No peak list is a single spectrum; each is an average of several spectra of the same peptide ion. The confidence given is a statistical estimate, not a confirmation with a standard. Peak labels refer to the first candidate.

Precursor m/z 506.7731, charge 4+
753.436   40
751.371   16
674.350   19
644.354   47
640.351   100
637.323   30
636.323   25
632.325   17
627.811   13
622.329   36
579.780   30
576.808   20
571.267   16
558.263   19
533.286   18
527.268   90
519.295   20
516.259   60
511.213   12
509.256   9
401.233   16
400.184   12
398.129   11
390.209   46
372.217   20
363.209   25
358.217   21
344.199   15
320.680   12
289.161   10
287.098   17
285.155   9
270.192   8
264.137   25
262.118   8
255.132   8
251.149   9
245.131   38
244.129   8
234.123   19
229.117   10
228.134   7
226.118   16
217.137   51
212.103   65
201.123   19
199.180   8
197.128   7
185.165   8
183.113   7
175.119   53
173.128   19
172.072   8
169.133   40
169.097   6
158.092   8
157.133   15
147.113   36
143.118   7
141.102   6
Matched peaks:
158.092: y1-NH3
172.072: GN internal
175.119: y1
201.123: VE-CO internal
217.137: LM-CO internal
228.134: NI internal
229.117: VE internal
244.129: DK internal
245.131: LM internal
251.149: LH internal
255.132: y4-H2O^2
264.137: y4^2
270.192: b2
285.155: GNI internal
287.098: N[+0.9840]GN internal
289.161: y2
320.680: y5^2
363.209: b6-H2O^2
372.217: b6^2
390.209: y3
400.184: N[+0.9840]GNI internal
401.233: b3
509.256: y4-H2O
516.259: b4
519.295: y9^2
527.268: y4
571.267: b10-NH3^2
576.808: y10^2
579.780: b10^2
627.811: b11-NH3^2
632.325: y11-H2O^2
636.323: b11^2
640.351: y5
644.354: b5
753.436: y6
Ranked matches: {"RLMDKVEN[+0.9840]GNIILHTNR": "98%"}
Theoretical neutral mass: 2023.0633 Da
Explained intensity: 66%
Bonds covered: 14 of 16
Protein's organism: Escherichia coli

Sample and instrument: Sample origin: Escherichia coli. Ion dissociation was performed by HCD.